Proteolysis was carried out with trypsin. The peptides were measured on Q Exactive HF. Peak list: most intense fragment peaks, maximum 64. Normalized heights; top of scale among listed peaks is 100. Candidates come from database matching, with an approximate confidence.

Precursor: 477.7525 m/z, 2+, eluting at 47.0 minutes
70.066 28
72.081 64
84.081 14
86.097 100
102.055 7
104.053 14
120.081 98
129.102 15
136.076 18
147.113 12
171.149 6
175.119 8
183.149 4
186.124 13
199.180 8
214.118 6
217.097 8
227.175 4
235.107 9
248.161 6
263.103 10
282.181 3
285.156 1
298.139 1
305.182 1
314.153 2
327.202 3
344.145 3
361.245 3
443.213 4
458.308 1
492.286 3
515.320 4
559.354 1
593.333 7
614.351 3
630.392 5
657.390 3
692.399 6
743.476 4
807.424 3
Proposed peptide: FDVTMLTK (0.99)
Monoisotopic mass: 953.4892 Da
Precursor mass error: +1.3 ppm
Share of listed intensity explained: 71%
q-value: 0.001
Order not shown by the fragments: none
Fragment matches:
86.097 → immonium L/I
120.081 → immonium F
72.081 → immonium V
129.102 → y1-H2O
104.053 → immonium M
84.081 → immonium K-NH3
147.113 → y1
263.103 → b2
235.107 → a2
593.333 → y5
248.161 → y2
692.399 → y6
361.245 → y3
807.424 → y7
492.286 → y4